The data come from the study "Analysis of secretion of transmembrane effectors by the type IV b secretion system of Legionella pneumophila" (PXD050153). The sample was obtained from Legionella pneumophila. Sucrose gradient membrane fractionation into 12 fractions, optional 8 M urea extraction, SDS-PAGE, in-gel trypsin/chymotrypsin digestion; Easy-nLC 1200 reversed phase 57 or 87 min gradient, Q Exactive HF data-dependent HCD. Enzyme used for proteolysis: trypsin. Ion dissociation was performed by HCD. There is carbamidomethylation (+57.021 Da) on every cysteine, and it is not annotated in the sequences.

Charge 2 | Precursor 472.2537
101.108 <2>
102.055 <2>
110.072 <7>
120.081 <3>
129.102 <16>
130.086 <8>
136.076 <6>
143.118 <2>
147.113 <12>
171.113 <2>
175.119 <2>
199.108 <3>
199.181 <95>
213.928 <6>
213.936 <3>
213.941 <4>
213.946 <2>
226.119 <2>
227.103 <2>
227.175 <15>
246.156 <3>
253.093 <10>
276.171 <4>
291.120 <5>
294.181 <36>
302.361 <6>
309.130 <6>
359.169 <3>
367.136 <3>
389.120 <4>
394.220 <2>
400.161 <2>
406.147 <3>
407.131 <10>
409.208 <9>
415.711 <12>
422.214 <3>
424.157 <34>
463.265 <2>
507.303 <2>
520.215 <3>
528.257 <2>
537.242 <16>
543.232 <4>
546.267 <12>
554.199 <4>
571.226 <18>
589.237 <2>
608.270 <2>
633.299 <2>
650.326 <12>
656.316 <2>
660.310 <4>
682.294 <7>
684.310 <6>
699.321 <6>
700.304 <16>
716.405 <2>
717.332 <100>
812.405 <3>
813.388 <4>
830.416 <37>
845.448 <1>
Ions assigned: 147.113 [y1] | 294.181 [y2] | 409.208 [y3] | 546.267 [y4] | 660.310 [y5] | 717.332 [y6] | 359.169 [y6²⁺] | 830.416 [y7] | 415.711 [y7²⁺] | 227.175 [b2] | 650.326 [b6] | 129.102 [y1-H2O] | 130.086 [y1-NH3] | 276.171 [y2-H2O] | 528.257 [y4-H2O] | 699.321 [y6-H2O] | 700.304 [y6-NH3] | 812.405 [y7-H2O] | 813.388 [y7-NH3] | 633.299 [b6-NH3] | 199.181 [a2] | 143.118 [internal IG-CO] | 171.113 [internal IG] | 253.093 [internal HD] | 309.130 [internal GNH] | 367.136 [internal NHD] | 400.161 [internal HDF] | 422.214 [internal IGNH] | 424.157 [internal GNHD] | 101.108 [immonium K] | 110.072 [immonium H] | 120.081 [immonium F]
Rank 1: IIGNHDFK (almost certain)
Modifications: none | Calculated monoisotopic mass: 942.4923 Da | Intensity explained: 78% | Bond coverage: 7 of 7 | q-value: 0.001 | Precursor neutral mass: 942.493 Da